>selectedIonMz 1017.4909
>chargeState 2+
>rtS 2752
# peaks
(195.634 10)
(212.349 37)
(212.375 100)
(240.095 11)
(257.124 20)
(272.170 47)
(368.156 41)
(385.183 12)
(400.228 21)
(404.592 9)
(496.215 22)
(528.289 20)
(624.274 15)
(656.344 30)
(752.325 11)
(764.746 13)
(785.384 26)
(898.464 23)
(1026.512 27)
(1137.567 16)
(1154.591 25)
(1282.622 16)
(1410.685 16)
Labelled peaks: y2 +PR at 272.170, y3 +Q at 400.228, y4 +Q at 528.289, y5 +Q at 656.344, y6 +E at 785.384, y7 +L at 898.464, y8 +Q at 1026.512, y9 +Q at 1154.591, y10 +Q at 1282.622, y11 +Q at 1410.685, b2 +(-17.03)-QQ at 240.095, b3 +Q at 368.156, b4 +Q at 496.215, b5 +Q at 624.274, b6 +Q at 752.325, y9-17 at 1137.567, int(QQ) at 257.124, int(QQQ) at 385.183
Best candidate: (-17.03)-QQQQQQQQQLEQQQPR [confident, 99%]
PTMs: cyclisation to pyroglutamate on the N-terminus
Mass error: -0.1 ppm
Share of listed intensity explained: 70%
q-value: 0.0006
Protein's organism: Chlamydomonas reinhardtii
Measured neutral mass: 2032.967 Da
Residues whose order the peaks leave open: Q1-Q2, P15-R16

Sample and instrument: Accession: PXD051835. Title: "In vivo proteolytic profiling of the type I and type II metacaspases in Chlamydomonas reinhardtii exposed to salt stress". This sample is of Chlamydomonas reinhardtii origin. Recorded for this sample: material: cells; extract: N-terminal peptides enriched by strong cation exchange; mix: wild type (light label) and metacaspase mutant (heavy label). Proteins were cut into peptides with trypsin. Instrument and fragmentation method: Q Exactive HF, HCD.